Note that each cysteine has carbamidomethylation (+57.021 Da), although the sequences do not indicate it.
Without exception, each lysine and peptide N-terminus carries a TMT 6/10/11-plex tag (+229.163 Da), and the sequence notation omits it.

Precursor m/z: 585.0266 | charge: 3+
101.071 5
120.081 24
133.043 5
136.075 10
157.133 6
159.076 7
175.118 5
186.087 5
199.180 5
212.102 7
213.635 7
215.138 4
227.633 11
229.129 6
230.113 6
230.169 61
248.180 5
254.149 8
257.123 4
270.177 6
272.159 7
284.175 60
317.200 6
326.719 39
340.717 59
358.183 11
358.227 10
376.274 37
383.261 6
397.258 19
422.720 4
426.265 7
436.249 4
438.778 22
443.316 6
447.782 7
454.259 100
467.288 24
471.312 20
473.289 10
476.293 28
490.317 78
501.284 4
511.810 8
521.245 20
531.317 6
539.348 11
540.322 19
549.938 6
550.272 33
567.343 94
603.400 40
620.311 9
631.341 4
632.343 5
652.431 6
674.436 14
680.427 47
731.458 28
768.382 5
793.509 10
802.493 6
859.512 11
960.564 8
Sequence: SHIILTGAGALNK
Match confidence: 0.50
Other contenders: SHLILTGAGALNK [0.50]
Neutral mass: 1752.058 Da
Peak labels for the first candidate: 159.08 (TG internal) | 186.09 (GAG internal) | 212.10 (TGA-H2O internal) | 215.14 (LT internal) | 227.63 (b(2)++) | 230.11 (TGA internal) | 230.17 (tag ion) | 254.15 (LTG-H2O internal) | 257.12 (GAGA internal) | 272.16 (LTG internal) | 284.18 (b(3)++) | 317.20 (b(1)) | 340.72 (b(4)++) | 376.27 (y(1)) | 397.26 (b(5)++) | 426.27 (a(2)) | 436.25 (b(2)-H2O) | 438.78 (b(6)-H2O++) | 447.78 (b(6)++) | 454.26 (b(2)) | 467.29 (b(7)-H2O++) | 473.29 (y(2)-NH3) | 476.29 (b(7)++) | 490.32 (y(2)) | 511.81 (b(8)++) | 531.32 (b(9)-H2O++) | 539.35 (a(3)) | 540.32 (b(9)++) | 567.34 (b(3)) | 603.40 (y(3)) | 652.43 (a(4)) | 674.44 (y(4)) | 680.43 (b(4)) | 731.46 (y(5)) | 793.51 (b(5)) | 802.49 (y(6)) | 859.51 (y(7)) | 960.56 (y(8))

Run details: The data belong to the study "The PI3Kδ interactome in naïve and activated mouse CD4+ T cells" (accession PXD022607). Species sampled: Mus musculus. Experimental condition: material: CD4+ T cell blasts; extract: streptavidin affinity purification; mixed: p110δ-AviTag vs control pull-down, unstimulated vs TCR-stimulated. Proteolysis was carried out with trypsin. Acquired on Q Exactive Plus with HCD.